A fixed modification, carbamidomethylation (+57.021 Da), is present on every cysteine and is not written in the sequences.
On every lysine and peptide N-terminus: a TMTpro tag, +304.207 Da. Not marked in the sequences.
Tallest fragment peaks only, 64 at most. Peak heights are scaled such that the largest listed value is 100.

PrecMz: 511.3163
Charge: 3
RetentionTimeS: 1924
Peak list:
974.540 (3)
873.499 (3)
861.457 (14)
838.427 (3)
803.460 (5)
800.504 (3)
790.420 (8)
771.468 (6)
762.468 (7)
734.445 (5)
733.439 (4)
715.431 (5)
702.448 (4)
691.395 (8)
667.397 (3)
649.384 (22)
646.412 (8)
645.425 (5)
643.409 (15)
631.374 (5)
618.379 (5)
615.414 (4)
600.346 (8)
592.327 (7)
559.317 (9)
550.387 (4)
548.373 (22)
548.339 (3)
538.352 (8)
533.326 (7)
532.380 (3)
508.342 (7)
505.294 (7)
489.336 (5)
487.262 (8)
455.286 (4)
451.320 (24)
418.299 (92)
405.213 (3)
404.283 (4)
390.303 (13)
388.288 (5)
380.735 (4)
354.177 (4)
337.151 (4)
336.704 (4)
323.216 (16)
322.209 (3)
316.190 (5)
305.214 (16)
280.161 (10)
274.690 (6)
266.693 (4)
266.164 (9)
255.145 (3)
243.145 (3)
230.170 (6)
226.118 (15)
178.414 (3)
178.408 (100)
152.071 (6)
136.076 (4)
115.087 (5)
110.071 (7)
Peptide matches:
1) VELSPGPPK (confidence 70%)
2) LLDSPGPPK (confidence 15%)
Another sequence also explains some of the peaks.
Identified fragments for the leading candidate:
m/z 451.320: y1
m/z 548.373: y2
m/z 323.216: y3++
m/z 305.214: cleaved tag
m/z 646.412: b3
m/z 533.326: b2
m/z 274.690: y2++
m/z 645.425: y3
m/z 715.431: b4-H2O
m/z 733.439: b4
m/z 404.283: b1
m/z 702.448: y4

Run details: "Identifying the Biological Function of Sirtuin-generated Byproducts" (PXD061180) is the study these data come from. Sample: Homo sapiens. Conditions of this sample: strain: HCT116; material: cell lysate; extract: soluble fraction after 48-58 °C heat gradient; multiplexed treatments: water control, O-acetyl-ADP-ribose, ADP-ribose, nicotinamide, NAD, AMP (1 mM each). The protein sample was treated with trypsin for digestion. Fragmentation was carried out by HCD, with Orbitrap Fusion Lumos as the instrument.